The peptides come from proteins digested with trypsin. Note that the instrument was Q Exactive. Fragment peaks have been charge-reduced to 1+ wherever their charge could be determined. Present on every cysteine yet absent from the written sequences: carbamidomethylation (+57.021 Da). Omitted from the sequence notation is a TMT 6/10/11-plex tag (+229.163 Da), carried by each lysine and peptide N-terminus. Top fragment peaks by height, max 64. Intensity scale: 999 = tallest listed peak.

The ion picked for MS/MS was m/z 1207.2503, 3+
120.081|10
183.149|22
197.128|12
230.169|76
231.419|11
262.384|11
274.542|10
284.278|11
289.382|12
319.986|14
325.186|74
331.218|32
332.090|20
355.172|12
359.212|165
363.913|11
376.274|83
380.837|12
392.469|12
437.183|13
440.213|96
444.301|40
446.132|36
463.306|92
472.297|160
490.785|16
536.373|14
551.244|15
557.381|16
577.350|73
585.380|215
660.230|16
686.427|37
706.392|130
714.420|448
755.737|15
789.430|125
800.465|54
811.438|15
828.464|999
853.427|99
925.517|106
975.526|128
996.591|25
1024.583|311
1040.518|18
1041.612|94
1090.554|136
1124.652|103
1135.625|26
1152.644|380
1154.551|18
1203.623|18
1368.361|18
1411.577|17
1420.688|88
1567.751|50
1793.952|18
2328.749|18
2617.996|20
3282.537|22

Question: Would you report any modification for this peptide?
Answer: Yes. Modification(s): oxidation on M13 and oxidation on M23.

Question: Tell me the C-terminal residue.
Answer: Lysine (K).

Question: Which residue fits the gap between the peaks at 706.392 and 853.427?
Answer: Spacing 147.035 -> methionine (M) with oxidation, residue mass 147.035.

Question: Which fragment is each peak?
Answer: 120.081 is F immonium; 197.128 is int PV; 230.169 is intact tag; 325.186 is int PVQ; 331.218 is a(1); 359.212 is b(1); 376.274 is y(1); 440.213 is int ENPV; 444.301 is a(2); 463.306 is y(2); 472.297 is b(2); 557.381 is a(3); 577.350 is y(3); 585.380 is b(3); 686.427 is a(4); 706.392 is y(4); 714.420 is b(4); 789.430 is y(5)-64; 800.465 is a(5); 811.438 is b(5)-17; 828.464 is b(5); 853.427 is y(5); 925.517 is b(6); 975.526 is y(7)-64; 996.591 is a(7); 1024.583 is b(7); 1090.554 is y(8)-64; 1124.652 is a(8); 1135.625 is b(8)-17; 1152.644 is b(8); 1154.551 is y(8); 1420.688 is y(11)-64; 1567.751 is y(12)-64

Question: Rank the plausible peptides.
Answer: ELLENPVQPINDM(+15.99)SYFGCLDSVM(+15.99)ENSK 99%

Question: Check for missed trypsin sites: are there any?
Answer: The peptide contains none.

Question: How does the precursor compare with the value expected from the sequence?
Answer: The calculated value is m/z 1207.2505, and the resulting error is -0.2 ppm.